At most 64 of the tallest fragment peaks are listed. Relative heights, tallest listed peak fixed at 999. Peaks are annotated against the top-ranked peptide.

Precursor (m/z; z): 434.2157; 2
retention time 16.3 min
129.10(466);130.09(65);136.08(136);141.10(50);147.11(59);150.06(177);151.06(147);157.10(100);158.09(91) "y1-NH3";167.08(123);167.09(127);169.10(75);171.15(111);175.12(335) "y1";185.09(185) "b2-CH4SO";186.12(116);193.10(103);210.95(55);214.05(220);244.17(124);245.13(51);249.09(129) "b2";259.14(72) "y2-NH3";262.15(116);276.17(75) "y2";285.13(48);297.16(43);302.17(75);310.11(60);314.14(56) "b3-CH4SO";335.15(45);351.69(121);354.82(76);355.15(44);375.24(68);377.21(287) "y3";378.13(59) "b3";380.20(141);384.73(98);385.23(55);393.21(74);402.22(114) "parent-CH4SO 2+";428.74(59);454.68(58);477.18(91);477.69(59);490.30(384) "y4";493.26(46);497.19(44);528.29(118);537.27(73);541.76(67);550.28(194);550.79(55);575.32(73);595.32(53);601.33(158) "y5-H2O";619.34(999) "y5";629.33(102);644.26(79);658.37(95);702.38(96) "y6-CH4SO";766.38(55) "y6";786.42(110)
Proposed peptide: TM[Oxidation]ELTTR (99%)
Mods: oxidation on M2 | Elemental formula: C34H62N10O14S | Monoisotopic mass: 866.4168 Da | Matched intensity: 39% | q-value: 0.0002 | Source protein: Aquaporin-5 (AQP5, P55064) | Location: 259-265 | Protein's organism: Homo sapiens

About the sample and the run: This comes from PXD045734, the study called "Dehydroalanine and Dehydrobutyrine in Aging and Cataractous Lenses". The biological material was derived from Homo sapiens. The sample: material: lens fiber cells; extract: urea-insoluble fraction. Enzyme used for proteolysis: trypsin. Fragmentation by HCD; spectra measured on Q Exactive.